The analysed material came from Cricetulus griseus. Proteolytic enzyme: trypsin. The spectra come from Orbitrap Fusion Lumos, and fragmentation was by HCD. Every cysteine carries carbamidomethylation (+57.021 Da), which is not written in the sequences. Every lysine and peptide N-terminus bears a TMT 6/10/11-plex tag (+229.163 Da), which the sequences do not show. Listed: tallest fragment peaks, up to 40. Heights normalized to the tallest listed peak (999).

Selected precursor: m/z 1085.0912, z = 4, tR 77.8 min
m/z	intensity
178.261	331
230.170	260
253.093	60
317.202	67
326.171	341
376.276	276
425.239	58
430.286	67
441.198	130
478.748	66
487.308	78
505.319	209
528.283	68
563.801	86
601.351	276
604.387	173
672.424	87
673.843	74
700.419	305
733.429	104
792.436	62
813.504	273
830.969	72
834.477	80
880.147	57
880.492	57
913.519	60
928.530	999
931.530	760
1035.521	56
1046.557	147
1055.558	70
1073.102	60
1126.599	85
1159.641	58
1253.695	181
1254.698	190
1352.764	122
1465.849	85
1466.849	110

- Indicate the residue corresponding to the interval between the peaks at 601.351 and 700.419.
  The spacing of 99.068 matches valine (V), whose residue mass is 99.068.

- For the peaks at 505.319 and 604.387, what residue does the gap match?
  Gap of 99.068 observed, consistent with residue mass 99.068 for valine (V).

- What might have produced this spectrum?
  SLGNVIDPLDVIHGVSLQGLHDQLLNSNLDPTEVEK
How sure: 0.99

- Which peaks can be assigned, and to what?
  m/z 230.170: tag ion
m/z 253.093: int. HD
m/z 317.202: b1
m/z 326.171: int. IDP
m/z 376.276: y1
m/z 425.239: int. VIDP
m/z 430.286: b2
m/z 441.198: int. DPLD
m/z 487.308: b3
m/z 505.319: y2
m/z 601.351: b4
m/z 604.387: y3
m/z 672.424: a5
m/z 700.419: b5
m/z 733.429: y4
m/z 813.504: b6
m/z 834.477: y5
m/z 913.519: y6-H2O
m/z 928.530: b7
m/z 931.530: y6
m/z 1046.557: y7
m/z 1159.641: y8
m/z 1253.695: b10
m/z 1254.698: b10 isotope
m/z 1352.764: b11
m/z 1465.849: b12
m/z 1466.849: b12 isotope

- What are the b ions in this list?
  b1, b2, b3, b4, b5, b6, b7, b10, b11 and b12.

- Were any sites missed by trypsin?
  It has none.

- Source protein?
  U6 snRNA-associated Sm-like protein LSm2 (H671_1g2778, A0A061IM03), residues 1120 to 1155; number of other genes with the same peptide: 2.